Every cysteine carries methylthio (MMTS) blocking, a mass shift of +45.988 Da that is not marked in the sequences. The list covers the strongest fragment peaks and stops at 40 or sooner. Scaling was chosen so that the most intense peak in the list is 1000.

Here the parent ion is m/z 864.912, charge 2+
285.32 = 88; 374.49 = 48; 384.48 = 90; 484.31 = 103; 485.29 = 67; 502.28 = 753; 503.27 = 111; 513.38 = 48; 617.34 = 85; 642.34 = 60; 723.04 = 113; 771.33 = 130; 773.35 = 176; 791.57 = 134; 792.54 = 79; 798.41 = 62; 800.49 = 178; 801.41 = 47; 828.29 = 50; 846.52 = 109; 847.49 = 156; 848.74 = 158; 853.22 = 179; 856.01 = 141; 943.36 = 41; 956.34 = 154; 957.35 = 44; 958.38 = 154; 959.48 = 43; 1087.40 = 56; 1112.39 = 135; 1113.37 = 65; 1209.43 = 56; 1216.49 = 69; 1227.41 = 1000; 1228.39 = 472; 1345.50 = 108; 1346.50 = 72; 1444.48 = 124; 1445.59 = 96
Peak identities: 502.28 y5 | 617.34 y6 | 773.35 y8 | 958.38 y10 | 1087.40 y11 | 1216.49 y12 | 1345.50 y13 | 1444.48 y14 | 723.04 y14 2+ | 791.57 y15 2+ | 285.32 b2 | 513.38 b4 | 642.34 b5 | 771.33 b6 | 828.29 b7 | 956.34 b8 | 1112.39 b10 | 1227.41 b11 | 484.31 y5-H2O | 1209.43 b11-H2O | 856.01 p-H2O 2+ | 503.27 y5 isotope | 957.35 b8 isotope | 959.48 y10 isotope | 1113.37 b10 isotope | 1228.39 b11 isotope | 1346.50 y13 isotope | 1445.59 y14 isotope
Putative peptide: FHVEEEGKGVDPSGNK [very strong]
Chemical formula: C74H113N21O27
Calculated monoisotopic mass: 1727.8115 Da
Share of listed intensity explained: 79%
Cleavages seen: 10 of 15
Observed mass: 1727.809 Da

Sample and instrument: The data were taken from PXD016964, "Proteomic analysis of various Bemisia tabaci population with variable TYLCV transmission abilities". The sample was prepared from Bemisia tabaci. Experimental condition: material: whole adult insects; medium: cotton seedlings. Digestion of the proteins employed trypsin. Which instrument? LTQ Orbitrap Velos. Expect fragment mass errors of up to 0.5 m/z.